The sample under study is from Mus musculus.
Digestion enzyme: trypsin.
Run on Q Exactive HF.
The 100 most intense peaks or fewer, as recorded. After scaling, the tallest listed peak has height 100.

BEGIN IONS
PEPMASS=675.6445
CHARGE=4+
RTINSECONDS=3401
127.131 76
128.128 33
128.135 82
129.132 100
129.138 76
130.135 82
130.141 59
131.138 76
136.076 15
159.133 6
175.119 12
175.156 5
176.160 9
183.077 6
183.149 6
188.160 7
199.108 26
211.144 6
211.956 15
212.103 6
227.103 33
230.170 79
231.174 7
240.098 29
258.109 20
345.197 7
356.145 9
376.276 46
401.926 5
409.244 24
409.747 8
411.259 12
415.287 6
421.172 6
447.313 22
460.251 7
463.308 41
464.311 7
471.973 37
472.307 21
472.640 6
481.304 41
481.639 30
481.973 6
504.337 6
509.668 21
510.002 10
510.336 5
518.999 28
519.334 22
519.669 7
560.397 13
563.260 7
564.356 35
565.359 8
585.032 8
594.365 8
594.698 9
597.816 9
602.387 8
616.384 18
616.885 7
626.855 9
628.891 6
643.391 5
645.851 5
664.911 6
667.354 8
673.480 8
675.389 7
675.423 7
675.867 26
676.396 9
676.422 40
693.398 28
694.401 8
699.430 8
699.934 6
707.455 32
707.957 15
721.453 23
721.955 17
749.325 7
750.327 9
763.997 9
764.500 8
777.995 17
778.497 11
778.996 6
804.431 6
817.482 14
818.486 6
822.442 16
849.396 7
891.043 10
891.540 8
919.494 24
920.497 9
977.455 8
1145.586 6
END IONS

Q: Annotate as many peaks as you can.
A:
* 376.276 = y1 +K[TMT6plex]
* 463.308 = y2 +S
* 564.356 = y3 +T
* 693.398 = y4 +E
* 822.442 = y5 +E
* 919.494 = y6 +P
* 460.251 = y6^2
* 1145.586 = y8 +PE
* 345.197 = b1 +[TMT6plex]-D
* 817.482 = b3 +K[TMT6plex]D
* 409.244 = b3^2
* 616.384 = b5^2 +GK[TMT6plex]
* 411.259 = b5^3
* 664.911 = b6^2 +P
* 721.453 = b7^2 +L
* 481.304 = b7^3
* 777.995 = b8^2 +L
* 518.999 = b8^3
* 891.043 = b10^2 +PE
* 594.365 = b10^3
* 675.389 = y4-H2O
* 804.431 = y5-H2O
* 356.145 = int(EPE)
* 230.170 = cleaved tag
* 127.131 = reporter ion
* 128.128 = reporter ion
* 128.135 = reporter ion
* 129.132 = reporter ion
* 129.138 = reporter ion
* 130.135 = reporter ion
* 130.141 = reporter ion
* 131.138 = reporter ion
* 231.174 = cleaved tag+i
* 409.747 = b3^2+i
* 464.311 = y2+i
* 481.639 = b7^3+i
* 481.973 = b7^3+2i
* 519.334 = b8^3+i
* 519.669 = b8^3+2i
* 565.359 = y3+i
* 594.698 = b10^3+i
* 616.885 = b5^2+i
* 694.401 = y4+i
* 721.955 = b7^2+i
* 778.497 = b8^2+i
* 778.996 = b8^2+2i
* 818.486 = b3+i
* 891.540 = b10^2+i
* 920.497 = y6+i

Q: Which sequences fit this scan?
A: [TMT6plex]-DK[TMT6plex]DGK[TMT6plex]PLLPEPEETSK[TMT6plex] [99%]

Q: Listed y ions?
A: y1, y2, y3, y4, y5, y6 and y8.

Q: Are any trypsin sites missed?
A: missed=1; after K2.

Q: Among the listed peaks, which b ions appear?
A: b1, b3, b5, b6, b7, b8 and b10.